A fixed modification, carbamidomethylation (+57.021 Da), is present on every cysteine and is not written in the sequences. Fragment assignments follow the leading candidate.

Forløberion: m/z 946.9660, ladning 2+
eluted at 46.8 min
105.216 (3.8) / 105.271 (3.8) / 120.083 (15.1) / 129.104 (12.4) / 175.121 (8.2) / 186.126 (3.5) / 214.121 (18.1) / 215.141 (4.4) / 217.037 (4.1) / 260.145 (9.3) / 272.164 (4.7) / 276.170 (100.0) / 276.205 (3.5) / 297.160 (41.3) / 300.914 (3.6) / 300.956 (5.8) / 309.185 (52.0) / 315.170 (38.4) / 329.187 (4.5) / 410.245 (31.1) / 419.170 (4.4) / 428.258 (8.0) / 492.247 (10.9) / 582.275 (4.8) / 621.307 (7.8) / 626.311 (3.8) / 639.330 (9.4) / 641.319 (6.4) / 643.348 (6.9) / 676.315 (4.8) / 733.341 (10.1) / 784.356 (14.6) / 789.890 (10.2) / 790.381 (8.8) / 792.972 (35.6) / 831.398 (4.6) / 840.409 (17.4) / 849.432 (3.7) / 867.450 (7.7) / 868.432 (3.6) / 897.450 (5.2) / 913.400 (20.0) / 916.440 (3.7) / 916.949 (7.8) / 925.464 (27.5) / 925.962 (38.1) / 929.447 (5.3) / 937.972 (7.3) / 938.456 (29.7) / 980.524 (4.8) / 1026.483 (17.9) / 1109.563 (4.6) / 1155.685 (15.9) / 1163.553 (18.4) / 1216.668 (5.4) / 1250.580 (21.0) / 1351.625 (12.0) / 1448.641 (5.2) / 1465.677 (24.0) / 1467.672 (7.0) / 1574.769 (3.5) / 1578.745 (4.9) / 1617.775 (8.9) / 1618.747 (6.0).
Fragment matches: 175.121 is y1 | 186.126 is a2 | 214.121 is b2 | 215.141 is internal IT | 276.170 is y2 | 297.160 is b3-H2O | 315.170 is b3 | 329.187 is internal TIN | 410.245 is b4-H2O | 428.258 is b4 | 492.247 is y4 | 582.275 is y9²⁺ | 643.348 is b6 | 676.315 is y11²⁺ | 733.341 is y12²⁺ | 784.356 is y6 | 789.890 is y13²⁺ | 831.398 is y14-H2O²⁺ | 840.409 is y14²⁺ | 849.432 is b8-H2O | 867.450 is b8 | 913.400 is y7 | 938.456 is parent-NH3²⁺ | 980.524 is b9 | 1026.483 is y8 | 1109.563 is b10 | 1163.553 is y9 | 1250.580 is y10 | 1351.625 is y11 | 1448.641 is y12-NH3 | 1465.677 is y12 | 1578.745 is y13 | 1617.775 is b14
Candidate sequences:
1. [+43.0058]-GITINTSHIEYETDTR | medium
Precursor neutral mass: 1891.917 Da

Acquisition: The digest was prepared with trypsin. Spectra from Q Exactive HF-X, fragmentation method HCD.